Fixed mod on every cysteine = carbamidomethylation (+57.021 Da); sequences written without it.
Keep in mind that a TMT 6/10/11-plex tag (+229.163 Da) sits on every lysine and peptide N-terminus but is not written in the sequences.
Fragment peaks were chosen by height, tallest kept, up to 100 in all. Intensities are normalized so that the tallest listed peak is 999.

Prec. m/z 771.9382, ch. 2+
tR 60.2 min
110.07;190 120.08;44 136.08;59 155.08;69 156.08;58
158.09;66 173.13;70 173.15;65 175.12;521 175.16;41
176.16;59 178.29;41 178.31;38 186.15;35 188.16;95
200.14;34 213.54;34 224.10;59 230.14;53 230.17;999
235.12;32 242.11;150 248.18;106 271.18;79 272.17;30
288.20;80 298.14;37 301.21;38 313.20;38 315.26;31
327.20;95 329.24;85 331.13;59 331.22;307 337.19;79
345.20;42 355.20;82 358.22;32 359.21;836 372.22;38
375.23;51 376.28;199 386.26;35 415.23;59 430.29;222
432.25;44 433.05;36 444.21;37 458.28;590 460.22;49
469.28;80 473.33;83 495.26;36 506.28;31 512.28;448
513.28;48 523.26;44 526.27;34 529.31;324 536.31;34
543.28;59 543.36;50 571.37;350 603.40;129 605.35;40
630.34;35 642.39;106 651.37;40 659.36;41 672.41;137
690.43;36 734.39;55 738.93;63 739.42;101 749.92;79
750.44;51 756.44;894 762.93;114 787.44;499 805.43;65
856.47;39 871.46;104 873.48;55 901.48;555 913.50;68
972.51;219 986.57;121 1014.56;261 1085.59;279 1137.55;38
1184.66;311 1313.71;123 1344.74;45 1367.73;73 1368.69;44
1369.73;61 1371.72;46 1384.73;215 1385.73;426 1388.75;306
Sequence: EVITDNLPGSIR (almost certain)
Mods: only the fixed ones
Calculated monoisotopic mass: 1541.8616 Da
Mass error: +0.2 ppm
Share of listed intensity explained: 67%
Cleavages seen: 11 of 11
Order not fixed by the main ion series: none
Annotated peaks:
ion	m/z
y(1)	175.12
y(2)	288.20
y(3)	375.23
y(4)	432.25
y(5)	529.31
y(6)	642.39
y(7)	756.44
y(8)	871.46
y(9)	972.51
y(10)	1085.59
y(11)	1184.66
b(1)	359.21
b(2)	458.28
b(3)	571.37
b(4)	672.41
b(5)	787.44
b(6)	901.48
b(7)	1014.56
y(1)-NH3	158.09
y(2)-NH3	271.18
y(4)-NH3	415.23
y(5)-NH3	512.28
y(7)-NH3	739.42
a(1)	331.22
a(2)	430.29
a(3)	543.36
a(6)	873.48
a(7)	986.57
precursor-H2O++	762.93
int(PG)	155.08
int(PGS-H2O)	224.10
int(PGS)	242.11
int(TDN)	331.13
int(LPGS)	355.20
int(ITDN)	444.21
tag ion	230.17

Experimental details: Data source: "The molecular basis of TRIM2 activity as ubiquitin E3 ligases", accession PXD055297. The study's record names Homo sapiens and Mus musculus. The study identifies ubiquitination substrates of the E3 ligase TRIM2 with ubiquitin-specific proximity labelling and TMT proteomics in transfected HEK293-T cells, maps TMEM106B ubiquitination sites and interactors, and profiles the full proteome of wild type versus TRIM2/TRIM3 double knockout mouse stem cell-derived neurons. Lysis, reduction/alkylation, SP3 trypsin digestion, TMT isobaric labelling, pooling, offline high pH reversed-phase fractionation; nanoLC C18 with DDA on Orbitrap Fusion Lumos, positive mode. The sample: method: TMT isobaric labelling, high pH reversed-phase fractionation, nanoLC-MS/MS DDA; fraction: fraction 10. Digestion was done with trypsin. Peptides were fragmented with HCD.